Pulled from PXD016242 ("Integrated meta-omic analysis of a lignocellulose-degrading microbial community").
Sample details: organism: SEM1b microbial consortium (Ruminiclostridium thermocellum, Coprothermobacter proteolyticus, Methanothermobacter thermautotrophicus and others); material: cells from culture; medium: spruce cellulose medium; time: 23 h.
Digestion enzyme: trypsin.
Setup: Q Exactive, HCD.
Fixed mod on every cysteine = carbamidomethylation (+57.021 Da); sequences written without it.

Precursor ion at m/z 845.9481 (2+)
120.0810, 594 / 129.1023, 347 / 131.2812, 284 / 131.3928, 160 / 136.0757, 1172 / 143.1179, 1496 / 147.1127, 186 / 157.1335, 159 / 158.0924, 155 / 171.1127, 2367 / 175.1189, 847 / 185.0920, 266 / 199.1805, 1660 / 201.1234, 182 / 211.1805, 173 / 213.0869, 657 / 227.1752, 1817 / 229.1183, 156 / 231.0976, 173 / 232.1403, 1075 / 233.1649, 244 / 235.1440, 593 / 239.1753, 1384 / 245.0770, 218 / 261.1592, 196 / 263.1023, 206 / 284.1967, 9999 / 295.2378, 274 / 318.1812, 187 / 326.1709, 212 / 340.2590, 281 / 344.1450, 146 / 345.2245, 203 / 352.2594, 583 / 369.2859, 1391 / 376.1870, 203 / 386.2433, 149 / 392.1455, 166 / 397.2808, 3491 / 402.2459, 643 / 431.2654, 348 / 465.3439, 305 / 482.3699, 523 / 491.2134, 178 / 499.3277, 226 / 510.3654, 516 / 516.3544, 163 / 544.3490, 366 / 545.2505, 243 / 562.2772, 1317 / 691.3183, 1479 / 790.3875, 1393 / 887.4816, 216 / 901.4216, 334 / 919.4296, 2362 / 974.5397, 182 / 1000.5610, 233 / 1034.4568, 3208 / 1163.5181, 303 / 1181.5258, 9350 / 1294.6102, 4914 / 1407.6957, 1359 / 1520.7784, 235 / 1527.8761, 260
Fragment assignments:
175.1189 y1 +R
232.1403 y2 +G
345.2245 y3 +L
402.2459 y4 +G
562.2772 y5 +C
691.3183 y6 +Q(deam)
790.3875 y7 +V
919.4296 y8 +E
1034.4568 y9 +D
1181.5258 y10 +F
1294.6102 y11 +I
1407.6957 y12 +L
1520.7784 y13 +L
171.1127 b2 +GI
284.1967 b3 +L
397.2808 b4 +L
510.3654 b5 +I
158.0924 y1-NH3
545.2505 y5-NH3
901.4216 y8-H2O
1163.5181 y10-H2O
143.1179 a2
369.2859 a4
482.3699 a5
199.1805 IL-CO internal
201.1234 EV-CO internal
227.1752 IL internal
229.1183 EV internal
233.1649 IF-CO internal
245.0770 DE internal
261.1592 IF internal
263.1023 FD internal
340.2590 ILL internal
344.1450 DEV internal
376.1870 IFD internal
392.1455 FDE internal
491.2134 FDEV internal
120.0810 imm. F
Possible peptides:
* GILLIFDEVQ(deam)CGLGR, 99%
Modified residues: deamidation on Q10
Elemental formula: C75H123N19O23S
Explained intensity: 86%
Neutral mass: 1689.882 Da
Order not shown by the fragments: G1-I2